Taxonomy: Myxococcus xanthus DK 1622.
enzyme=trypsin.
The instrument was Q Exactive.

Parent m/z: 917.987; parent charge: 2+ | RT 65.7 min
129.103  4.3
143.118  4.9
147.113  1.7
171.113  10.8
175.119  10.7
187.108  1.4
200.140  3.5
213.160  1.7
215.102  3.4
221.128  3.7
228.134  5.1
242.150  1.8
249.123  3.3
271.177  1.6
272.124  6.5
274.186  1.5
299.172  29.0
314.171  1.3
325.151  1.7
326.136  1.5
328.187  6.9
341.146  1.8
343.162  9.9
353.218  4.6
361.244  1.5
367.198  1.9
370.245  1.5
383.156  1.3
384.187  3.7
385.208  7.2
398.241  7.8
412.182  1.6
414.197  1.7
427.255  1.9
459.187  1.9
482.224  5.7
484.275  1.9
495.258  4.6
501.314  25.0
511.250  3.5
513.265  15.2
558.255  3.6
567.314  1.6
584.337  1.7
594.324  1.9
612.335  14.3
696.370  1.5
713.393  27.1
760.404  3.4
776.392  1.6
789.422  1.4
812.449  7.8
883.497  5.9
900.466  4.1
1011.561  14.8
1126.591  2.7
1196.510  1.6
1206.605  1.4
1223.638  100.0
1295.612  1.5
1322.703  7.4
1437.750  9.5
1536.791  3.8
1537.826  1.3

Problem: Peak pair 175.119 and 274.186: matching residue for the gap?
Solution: Gap 99.067: valine (V), residue mass 99.068.

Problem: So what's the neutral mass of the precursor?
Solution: It comes to 1833.959 Da, via (m/z − 1.00728) × 2.

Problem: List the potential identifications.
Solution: GLQVDVPDGAAVPDGAVVR [very strong, 99%]

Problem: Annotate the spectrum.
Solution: a(2) = 143.118; b(2) = 171.113; y(1) = 175.119; internal VD-CO = 187.108; internal QV-CO = 200.140; internal VD = 215.102; internal QV = 228.134; internal LQ = 242.150; a(3) = 271.177; y(2) = 274.186; b(3) = 299.172; internal VDV = 314.171; internal PDGA = 341.146; internal QVD = 343.162; a(4) = 370.245; b(4) = 398.241; internal PDGAA = 412.182; b(5)-H2O = 495.258; y(5) = 501.314; internal PDGAAV = 511.250; b(5) = 513.265; a(6) = 584.337; b(6)-H2O = 594.324; b(6) = 612.335; y(7)-NH3 = 696.370; y(7) = 713.393; y(9) = 883.497; y(11) = 1011.561; y(12) = 1126.591; y(13)-NH3 = 1206.605; y(13) = 1223.638; y(14) = 1322.703; y(16) = 1536.791